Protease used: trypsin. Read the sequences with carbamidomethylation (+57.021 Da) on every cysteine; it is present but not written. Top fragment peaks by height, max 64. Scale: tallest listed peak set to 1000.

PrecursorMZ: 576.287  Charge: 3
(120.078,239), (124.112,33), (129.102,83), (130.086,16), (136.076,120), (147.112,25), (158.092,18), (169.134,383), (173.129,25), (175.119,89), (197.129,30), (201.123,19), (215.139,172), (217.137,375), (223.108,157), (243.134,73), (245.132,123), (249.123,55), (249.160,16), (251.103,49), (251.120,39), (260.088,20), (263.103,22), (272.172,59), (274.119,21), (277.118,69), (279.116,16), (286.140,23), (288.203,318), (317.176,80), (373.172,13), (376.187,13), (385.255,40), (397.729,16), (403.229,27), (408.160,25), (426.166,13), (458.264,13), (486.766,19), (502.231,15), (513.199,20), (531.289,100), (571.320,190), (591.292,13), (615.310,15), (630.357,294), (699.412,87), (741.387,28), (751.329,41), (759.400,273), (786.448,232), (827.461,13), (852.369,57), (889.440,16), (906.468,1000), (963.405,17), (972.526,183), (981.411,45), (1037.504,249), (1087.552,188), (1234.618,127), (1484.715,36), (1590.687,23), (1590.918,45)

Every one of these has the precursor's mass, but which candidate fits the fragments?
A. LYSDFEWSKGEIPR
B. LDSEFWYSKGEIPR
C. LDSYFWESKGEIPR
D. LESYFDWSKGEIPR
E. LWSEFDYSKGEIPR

LESYFDWSKGEIPR, choice D. The number of matched b and y ions is 8 for A, 6 for B, 6 for C, 12 for D and 6 for E.

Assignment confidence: very strong, 99%
Ion assignments: 120.078 -> imm. F | 136.076 -> imm. Y | 158.092 -> y1-NH3 | 175.119 -> y1 | 215.139 -> a2 | 243.134 -> b2 | 272.172 -> y2 | 385.255 -> y3 | 426.166 -> YFD internal | 486.766 -> y8++ | 513.199 -> SYFD internal | 571.320 -> y5 | 699.412 -> y6 | 786.448 -> y7 | 972.526 -> y8 | 1087.552 -> y9 | 1234.618 -> y10 | 1484.715 -> y12
Probable co-eluting peptide: IMFEVQDLR/2 at m/z 575.80, with 245.132 -> b2 | 288.203 -> y2 | 403.229 -> y3 | 531.289 -> y4 | 630.357 -> y5 | 759.400 -> y6 | 906.468 -> y7 | 1037.504 -> y8